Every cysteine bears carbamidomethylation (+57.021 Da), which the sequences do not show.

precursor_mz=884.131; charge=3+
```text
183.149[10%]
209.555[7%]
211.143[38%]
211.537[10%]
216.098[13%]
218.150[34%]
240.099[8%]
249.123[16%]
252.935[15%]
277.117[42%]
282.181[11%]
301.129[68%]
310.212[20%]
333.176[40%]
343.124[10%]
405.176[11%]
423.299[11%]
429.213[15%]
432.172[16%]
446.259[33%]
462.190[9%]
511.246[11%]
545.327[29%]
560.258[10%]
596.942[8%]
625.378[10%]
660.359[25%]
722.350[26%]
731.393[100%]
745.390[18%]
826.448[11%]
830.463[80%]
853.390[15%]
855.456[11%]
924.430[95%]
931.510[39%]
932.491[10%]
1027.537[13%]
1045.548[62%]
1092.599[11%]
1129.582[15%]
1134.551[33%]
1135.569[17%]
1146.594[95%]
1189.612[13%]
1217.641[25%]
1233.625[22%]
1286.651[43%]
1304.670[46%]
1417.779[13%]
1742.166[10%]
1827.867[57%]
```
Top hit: FEQGFIMAPLVLSATNTVADVIDAK
ID confidence: 0.99
Modified residues: none
Molecular formula: C120H192N28O37S
Monoisotopic mass: 2649.3724 Da
Intensity explained: 75%
Cleavages seen: 20 of 24
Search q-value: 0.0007
Protein's organism: Nematostella vectensis
Annotation: y7 at 731.39, b8 at 924.43, y11 at 1146.59, y8 at 830.46, y10 at 1045.55, y13 at 1304.67, y13-18 at 1286.65, b2 at 277.12, y3 at 333.18, y9 at 931.51, int PL at 211.14, y2 at 218.15, y4 at 446.26, b10 at 1134.55, y5 at 545.33, b6 at 722.35, y12 at 1217.64, y6 at 660.36, b11 at 1233.63, int PLV at 310.21, a2 at 249.12, y11-17 at 1129.58, b7 at 853.39, y10-18 at 1027.54, int TN at 216.10, int APL at 282.18, b3 at 405.18, y17-17^2+ at 855.46, int PLVL at 423.30, int PL-28 at 183.15, b4 at 462.19

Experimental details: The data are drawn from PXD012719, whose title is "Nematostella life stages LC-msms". Sample origin: Nematostella vectensis. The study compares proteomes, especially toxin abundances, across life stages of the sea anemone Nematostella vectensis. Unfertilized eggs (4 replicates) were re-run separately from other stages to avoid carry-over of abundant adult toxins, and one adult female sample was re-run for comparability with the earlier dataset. Proteins were proteolysed with trypsin. Acquisition was done on Q Exactive. Charge deconvolution was applied to those fragments whose charge was readable.